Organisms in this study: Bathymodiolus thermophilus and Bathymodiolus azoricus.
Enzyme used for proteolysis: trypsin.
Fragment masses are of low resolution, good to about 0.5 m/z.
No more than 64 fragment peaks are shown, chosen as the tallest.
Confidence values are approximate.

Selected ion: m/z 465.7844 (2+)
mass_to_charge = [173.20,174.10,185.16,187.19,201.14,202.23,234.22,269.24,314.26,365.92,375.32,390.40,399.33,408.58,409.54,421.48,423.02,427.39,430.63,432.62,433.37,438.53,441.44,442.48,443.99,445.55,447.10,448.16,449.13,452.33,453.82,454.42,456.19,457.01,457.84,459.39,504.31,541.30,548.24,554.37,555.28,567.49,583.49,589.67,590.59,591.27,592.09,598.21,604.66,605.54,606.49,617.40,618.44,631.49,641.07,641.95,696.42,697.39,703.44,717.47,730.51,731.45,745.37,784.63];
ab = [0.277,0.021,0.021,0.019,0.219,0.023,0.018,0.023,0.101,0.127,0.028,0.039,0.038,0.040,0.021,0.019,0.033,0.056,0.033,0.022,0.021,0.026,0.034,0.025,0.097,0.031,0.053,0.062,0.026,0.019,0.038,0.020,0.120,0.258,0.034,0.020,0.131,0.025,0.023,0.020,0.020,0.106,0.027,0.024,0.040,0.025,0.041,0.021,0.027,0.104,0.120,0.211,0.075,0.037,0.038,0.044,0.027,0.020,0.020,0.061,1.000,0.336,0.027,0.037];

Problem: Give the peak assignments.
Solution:
y2+ +SK 234.22
y5+ +NGV 504.31
y6+ +L 617.40
y7+ +I 730.51
y7++ 365.92
b2+ +SI 201.14
b3+ +I 314.26
b4+ +L 427.39
b5+ +N 541.30
b8+ +GVS 784.63
a2+ 173.20
a4+ 399.33
prec-H2O++ 457.01
y6+ isotope 618.44
y7+ isotope 731.45

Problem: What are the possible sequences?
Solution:
1. SIILNGVSK 0.99

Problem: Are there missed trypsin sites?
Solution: No missed sites.

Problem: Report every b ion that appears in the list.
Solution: b2, b3, b4, b5 and b8.

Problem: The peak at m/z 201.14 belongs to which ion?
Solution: m/z 201.14 is labelled b2+, which refers to the first 2 residues (SI), charge 1+.